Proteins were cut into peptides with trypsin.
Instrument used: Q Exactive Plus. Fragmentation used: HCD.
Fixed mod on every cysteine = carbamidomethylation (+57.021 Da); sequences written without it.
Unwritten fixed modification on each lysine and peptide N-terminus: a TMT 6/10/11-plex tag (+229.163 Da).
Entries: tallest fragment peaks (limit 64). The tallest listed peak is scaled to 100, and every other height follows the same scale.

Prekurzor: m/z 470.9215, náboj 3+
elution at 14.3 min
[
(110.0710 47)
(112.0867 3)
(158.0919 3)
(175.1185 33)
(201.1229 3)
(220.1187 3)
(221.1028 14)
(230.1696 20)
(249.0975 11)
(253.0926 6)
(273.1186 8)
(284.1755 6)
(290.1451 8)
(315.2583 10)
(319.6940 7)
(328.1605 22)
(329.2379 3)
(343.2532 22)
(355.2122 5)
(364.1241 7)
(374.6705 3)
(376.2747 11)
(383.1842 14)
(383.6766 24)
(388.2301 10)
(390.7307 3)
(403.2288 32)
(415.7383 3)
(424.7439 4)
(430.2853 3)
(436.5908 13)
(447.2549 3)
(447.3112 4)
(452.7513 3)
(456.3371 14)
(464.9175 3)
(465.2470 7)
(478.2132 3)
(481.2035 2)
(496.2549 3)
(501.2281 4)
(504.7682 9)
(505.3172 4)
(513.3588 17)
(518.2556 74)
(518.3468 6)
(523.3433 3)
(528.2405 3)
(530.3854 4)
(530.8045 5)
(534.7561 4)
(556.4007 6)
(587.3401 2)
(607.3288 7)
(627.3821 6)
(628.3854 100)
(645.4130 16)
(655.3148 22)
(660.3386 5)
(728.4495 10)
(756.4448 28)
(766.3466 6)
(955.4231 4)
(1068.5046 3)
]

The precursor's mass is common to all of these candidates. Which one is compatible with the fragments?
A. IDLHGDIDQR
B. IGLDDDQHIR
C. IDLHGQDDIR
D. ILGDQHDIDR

Answer: D

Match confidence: very high, 99%
Fragment annotation: imm H (110.07); imm R-NH3 (112.09); y1-NH3 (158.09); y1 (175.12); cleaved tag (230.17); int. HD (253.09); y2-NH3 (273.12); y2 (290.15); a1 (315.26); y5²⁺ (328.16); b1 (343.25); y6-H2O²⁺ (383.18); y6-NH3²⁺ (383.68); y3 (403.23); b6²⁺ (447.25); b2 (456.34); p-H2O³⁺ (464.92); p-NH3³⁺ (465.25); y8²⁺ (478.21); int. HDID (481.20); b7-NH3²⁺ (496.25); y4-NH3 (501.23); b7²⁺ (504.77); b3 (513.36); y4 (518.26); y9²⁺ (534.76); b4 (628.39); y5 (655.31); a5 (728.45); b5 (756.44); y6-NH3 (766.35); y8 (955.42); y9 (1068.50)